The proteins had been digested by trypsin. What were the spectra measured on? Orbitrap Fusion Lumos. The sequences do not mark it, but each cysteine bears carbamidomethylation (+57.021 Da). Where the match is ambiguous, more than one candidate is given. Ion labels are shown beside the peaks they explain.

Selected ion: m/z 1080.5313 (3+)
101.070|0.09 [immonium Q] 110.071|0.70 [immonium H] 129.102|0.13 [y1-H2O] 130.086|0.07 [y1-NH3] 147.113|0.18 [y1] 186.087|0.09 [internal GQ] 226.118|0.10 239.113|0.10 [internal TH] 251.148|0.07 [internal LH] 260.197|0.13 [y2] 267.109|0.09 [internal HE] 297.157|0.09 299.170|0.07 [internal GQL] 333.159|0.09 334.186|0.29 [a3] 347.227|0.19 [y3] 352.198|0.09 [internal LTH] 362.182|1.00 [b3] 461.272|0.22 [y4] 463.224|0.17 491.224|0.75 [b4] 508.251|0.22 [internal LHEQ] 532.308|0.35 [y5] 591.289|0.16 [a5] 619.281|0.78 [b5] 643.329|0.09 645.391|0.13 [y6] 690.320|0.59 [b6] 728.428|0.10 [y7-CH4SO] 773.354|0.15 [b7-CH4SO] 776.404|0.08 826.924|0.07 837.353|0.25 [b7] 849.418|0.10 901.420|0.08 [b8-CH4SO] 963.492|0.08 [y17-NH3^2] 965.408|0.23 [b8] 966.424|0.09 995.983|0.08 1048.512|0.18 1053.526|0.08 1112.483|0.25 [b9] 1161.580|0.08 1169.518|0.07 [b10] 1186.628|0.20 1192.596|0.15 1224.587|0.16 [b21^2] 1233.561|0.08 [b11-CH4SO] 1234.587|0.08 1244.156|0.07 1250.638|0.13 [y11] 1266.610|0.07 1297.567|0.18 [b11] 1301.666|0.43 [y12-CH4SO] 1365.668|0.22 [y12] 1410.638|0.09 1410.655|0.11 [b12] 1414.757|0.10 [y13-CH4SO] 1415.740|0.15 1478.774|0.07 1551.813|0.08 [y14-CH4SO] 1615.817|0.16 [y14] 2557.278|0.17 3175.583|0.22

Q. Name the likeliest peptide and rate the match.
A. [Gln->pyro-Glu]-QLHEQAM[Oxidation]QFGQLLTHLDTTQQM[Oxidation]IANSLK
Probability: 0.99

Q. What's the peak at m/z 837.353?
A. For m/z 837.353, the assignment is b7: the first 7 residues (QLHEQAM), charge 1+.